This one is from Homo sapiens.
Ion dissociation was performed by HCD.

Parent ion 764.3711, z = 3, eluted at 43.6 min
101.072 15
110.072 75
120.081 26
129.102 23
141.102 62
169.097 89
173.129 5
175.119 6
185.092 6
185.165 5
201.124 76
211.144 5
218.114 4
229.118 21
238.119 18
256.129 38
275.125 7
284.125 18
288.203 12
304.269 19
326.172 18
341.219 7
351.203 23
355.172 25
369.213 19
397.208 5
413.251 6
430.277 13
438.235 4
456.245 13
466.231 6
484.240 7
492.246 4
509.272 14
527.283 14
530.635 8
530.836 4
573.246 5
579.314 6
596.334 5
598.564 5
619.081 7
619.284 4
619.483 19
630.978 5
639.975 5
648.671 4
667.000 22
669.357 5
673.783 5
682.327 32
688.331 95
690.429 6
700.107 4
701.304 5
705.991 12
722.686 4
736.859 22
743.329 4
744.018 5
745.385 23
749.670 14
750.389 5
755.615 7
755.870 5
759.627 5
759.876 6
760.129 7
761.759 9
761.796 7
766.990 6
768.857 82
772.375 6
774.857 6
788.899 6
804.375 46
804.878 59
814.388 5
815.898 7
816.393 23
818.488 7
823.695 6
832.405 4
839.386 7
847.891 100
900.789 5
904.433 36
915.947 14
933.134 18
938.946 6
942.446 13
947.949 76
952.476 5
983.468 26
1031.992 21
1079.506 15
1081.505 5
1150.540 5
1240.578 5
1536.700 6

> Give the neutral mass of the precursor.
Taking the proton mass 1.00728 off the m/z and then multiplying by 3 gives 2290.091 Da.

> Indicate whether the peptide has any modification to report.
Yes, it bears oxidation on M19.

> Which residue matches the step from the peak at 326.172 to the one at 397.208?
The difference is 71.036, which corresponds to alanine (A), residue mass 71.037.

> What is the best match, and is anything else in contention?
DLPASLSAPMSAAHQLQAM[Oxidation]HAQ - 0.99

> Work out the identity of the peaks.
847.891 (y16^2+) | 688.331 (y20^3+) | 169.097 (int. PA) | 768.857 (y14^2+) | 201.124 (a2) | 947.949 (y18^2+) | 110.072 (immonium H) | 141.102 (int. PA-CO) | 804.878 (y15^2+ iso1) | 804.375 (y15^2+) | 256.129 (int. PAS) | 904.433 (y17^2+) | 355.172 (y3) | 736.859 (y14-CH4SO^2+) | 229.118 (b2) | 1031.992 (y20^2+) | 369.213 (a4) | 238.119 (int. PAS-H2O) | 326.172 (b3) | 101.072 (immonium Q) | 1079.506 (y9) | 915.947 (y18-CH4SO^2+) | 527.283 (int. PASLSA) | 942.446 (y8) | 456.245 (a5) | 839.386 (y16-NH3^2+) | 815.898 (y16-CH4SO^2+) | 484.240 (b5) | 466.231 (b5-H2O) | 938.946 (y18-H2O^2+) | 1536.700 (y14) | 772.375 (y15-CH4SO^2+) | 579.314 (b6-H2O) | 573.246 (y5) | 701.304 (y6) | 397.208 (b4) | 1150.540 (y10) | 750.389 (y7-CH4SO) | 814.388 (y7) | 211.144 (int. LP) | 218.114 (y2)